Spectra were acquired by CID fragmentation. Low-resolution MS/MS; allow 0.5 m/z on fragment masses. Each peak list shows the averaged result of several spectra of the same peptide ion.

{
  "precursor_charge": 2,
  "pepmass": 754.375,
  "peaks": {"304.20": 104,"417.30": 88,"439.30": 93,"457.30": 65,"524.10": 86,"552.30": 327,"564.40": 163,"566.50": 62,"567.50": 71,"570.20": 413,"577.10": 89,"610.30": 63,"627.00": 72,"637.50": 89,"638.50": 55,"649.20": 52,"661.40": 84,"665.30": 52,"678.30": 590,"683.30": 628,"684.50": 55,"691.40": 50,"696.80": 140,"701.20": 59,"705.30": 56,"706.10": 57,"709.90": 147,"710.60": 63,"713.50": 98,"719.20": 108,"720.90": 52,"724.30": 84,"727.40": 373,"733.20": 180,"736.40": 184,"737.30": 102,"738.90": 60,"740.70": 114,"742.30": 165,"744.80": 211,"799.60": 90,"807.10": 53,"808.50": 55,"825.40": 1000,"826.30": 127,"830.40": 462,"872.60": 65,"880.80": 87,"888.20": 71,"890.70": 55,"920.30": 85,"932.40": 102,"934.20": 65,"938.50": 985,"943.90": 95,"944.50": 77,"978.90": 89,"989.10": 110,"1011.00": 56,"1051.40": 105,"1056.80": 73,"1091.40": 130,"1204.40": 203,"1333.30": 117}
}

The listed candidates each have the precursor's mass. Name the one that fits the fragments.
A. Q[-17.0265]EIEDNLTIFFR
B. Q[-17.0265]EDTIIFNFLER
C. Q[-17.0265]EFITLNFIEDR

Answer: B
How many b and y ions does each candidate match? 3 for A, 16 for B and 1 for C.

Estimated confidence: 99%
Fragment annotation:
m/z 304.20: y2
m/z 417.30: y3
m/z 439.30: b4-H2O
m/z 457.30: b4
m/z 552.30: b5-H2O
m/z 564.40: y4
m/z 570.20: b5
m/z 577.10: y9^2
m/z 661.40: y5-NH3
m/z 665.30: b6-H2O
m/z 678.30: y5
m/z 683.30: b6
m/z 808.50: y6-NH3
m/z 825.40: y6
m/z 826.30: y6 iso1
m/z 830.40: b7
m/z 938.50: y7
m/z 944.50: b8
m/z 1051.40: y8
m/z 1091.40: b9
m/z 1204.40: b10